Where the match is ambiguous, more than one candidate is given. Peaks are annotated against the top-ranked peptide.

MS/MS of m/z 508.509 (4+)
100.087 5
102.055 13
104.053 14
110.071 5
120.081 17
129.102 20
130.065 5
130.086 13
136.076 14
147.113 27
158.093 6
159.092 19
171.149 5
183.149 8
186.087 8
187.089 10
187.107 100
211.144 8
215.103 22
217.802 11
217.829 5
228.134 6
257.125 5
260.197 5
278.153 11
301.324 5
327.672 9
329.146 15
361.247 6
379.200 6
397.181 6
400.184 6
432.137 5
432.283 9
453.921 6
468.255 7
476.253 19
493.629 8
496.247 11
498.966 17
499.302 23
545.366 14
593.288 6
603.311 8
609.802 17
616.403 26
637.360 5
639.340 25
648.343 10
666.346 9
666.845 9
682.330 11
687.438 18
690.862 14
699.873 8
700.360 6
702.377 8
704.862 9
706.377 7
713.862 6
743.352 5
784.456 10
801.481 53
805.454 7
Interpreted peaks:
mz,ion
147.113,y1
278.153,y2
379.200,y3
476.253,y4
397.181,y7++
609.802,y11++
666.346,y12++
648.343,b11++
713.862,b12++
129.102,y1-H2O
130.086,y1-NH3
496.247,b4-H2O
682.330,b5-H2O
639.340,b11-H2O++
704.862,b12-H2O++
102.055,a1
104.053,imm. M
159.092,imm. W
666.845,y12++ 13C
Assignment: EERVWITRAPGMEPTMK
Confidence in the match: 99%
PTMs: none | Chemical formula: C88H143N25O26S2 | Monoisotopic mass: 2030.0078 Da | Bonds covered: 9 of 16 | From protein: CCR4-NOT transcription complex subunit 2 (Cnot2, Q8C5L3) | Stretches of unproven order: E1-W5, T7-P10

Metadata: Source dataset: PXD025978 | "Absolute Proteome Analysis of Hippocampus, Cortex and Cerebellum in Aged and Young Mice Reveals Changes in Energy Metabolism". The sample material stems from Mus musculus. Conditions of this sample: strain: C57BL/10J; extract: SDS lysate, MED FASP LysC and trypsin digest. The sample was digested using trypsin. Instrument: Q Exactive HF, HCD.